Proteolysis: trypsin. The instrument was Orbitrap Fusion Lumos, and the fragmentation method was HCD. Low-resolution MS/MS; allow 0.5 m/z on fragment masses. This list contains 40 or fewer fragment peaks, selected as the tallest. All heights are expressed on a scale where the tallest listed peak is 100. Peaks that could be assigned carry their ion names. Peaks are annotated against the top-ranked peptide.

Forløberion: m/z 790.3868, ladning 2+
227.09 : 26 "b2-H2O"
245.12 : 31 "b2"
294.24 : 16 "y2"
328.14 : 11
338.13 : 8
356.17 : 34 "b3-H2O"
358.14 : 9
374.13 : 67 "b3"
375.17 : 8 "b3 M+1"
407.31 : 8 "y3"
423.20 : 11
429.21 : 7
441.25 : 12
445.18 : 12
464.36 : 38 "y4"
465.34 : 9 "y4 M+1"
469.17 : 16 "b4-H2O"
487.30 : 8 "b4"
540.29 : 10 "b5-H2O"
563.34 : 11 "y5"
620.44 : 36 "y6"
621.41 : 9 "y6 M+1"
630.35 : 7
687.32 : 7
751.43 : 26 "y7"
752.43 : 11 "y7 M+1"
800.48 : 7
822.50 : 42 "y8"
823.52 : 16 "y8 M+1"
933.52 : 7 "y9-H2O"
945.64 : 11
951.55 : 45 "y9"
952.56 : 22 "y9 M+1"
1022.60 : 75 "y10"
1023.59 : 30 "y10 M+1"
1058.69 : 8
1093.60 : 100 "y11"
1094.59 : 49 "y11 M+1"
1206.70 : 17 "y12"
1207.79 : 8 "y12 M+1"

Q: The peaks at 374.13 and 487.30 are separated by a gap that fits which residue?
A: It works out to 113.17, which fits leucine or isoleucine (L/I) (residue mass 113.08).

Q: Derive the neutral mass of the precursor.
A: The neutral mass is 1578.759 Da, from (m/z − 1.00728) × 2.

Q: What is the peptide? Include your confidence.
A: EDEIAAEAMGVGLFK
Probability: 0.99
Other contenders: n/a

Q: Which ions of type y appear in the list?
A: y2, y3, y4, y5, y6, y7, y8, y9, y10, y11 and y12.

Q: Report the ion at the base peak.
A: Peak at m/z 1093.60, assigned y11: the last 11 residues (AAEAMGVGLFK), charge 1+.

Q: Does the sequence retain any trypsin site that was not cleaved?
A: No site was missed.